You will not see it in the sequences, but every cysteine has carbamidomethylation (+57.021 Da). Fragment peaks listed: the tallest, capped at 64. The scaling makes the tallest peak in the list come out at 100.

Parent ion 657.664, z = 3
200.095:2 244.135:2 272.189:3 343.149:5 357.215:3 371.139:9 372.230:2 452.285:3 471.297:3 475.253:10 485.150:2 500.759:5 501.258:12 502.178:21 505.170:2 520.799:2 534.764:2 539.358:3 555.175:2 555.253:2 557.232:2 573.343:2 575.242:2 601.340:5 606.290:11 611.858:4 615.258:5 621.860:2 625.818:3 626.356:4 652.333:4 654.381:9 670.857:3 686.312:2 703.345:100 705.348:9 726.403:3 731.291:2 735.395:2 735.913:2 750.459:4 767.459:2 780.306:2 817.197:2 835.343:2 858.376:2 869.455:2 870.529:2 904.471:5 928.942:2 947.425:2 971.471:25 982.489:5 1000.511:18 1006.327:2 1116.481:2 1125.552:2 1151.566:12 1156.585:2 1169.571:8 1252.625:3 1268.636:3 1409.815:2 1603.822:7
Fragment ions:
| m/z | ion |
|---|---|
| 626.356 | b7-H2O |
| 686.312 | y7-NH3 |
| 703.345 | y7 |
| 1151.566 | b11-H2O |
| 1169.571 | b11 |
| 1268.636 | b12 |
Putative peptide: TTTVAGIYNFTVAGDDGIR
Assignment confidence: weak, 60%
Next best: none in contention
Measured neutral mass: 1969.970 Da

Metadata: The sample was prepared from Flavobacterium johnsoniae. The digesting enzyme was trypsin. MS used: timsTOF Pro.